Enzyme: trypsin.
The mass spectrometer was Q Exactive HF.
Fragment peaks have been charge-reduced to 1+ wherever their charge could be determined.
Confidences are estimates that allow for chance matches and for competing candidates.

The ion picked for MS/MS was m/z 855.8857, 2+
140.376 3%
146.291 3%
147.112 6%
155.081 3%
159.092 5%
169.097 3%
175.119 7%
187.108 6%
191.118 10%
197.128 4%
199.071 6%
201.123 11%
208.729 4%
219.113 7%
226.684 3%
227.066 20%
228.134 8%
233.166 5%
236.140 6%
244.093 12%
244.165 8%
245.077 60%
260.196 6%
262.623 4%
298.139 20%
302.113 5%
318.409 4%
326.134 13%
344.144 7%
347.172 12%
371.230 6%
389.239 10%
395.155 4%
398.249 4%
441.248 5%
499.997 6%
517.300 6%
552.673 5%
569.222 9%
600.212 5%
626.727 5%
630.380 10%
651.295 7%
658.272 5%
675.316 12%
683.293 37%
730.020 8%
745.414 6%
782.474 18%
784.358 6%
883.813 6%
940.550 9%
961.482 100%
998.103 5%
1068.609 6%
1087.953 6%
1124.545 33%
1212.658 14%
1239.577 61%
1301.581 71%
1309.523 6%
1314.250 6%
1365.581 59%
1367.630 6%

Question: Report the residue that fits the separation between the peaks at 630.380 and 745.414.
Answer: The gap comes to 115.034. The residue that fits is aspartate (D), residue mass 115.027.

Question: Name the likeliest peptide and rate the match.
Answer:
1. EDVQDYSEDLQEIK	0.99

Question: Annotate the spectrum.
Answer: y1+ (147.112), b2-H2O+ (227.066), VQ internal (228.134), QD internal (244.093), b2+ (245.077), y2+ (260.196), b3-H2O+ (326.134), b3+ (344.144), y3-H2O+ (371.230), y3+ (389.239), y4+ (517.300), b5-H2O+ (569.222), y5+ (630.380), y11-H2O++ (675.316), y6+ (745.414), y8+ (961.482), y9+ (1124.545), y10+ (1239.577), y11+ (1367.630)

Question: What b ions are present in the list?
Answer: b2 and b3.

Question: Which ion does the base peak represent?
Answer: The identity of the m/z 961.482 peak is y8+: the last 8 residues (SEDLQEIK), charge 1+.

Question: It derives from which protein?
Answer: Mitochondrial proton/calcium exchanger protein (Letm1, Q9Z2I0), residues 573 to 586.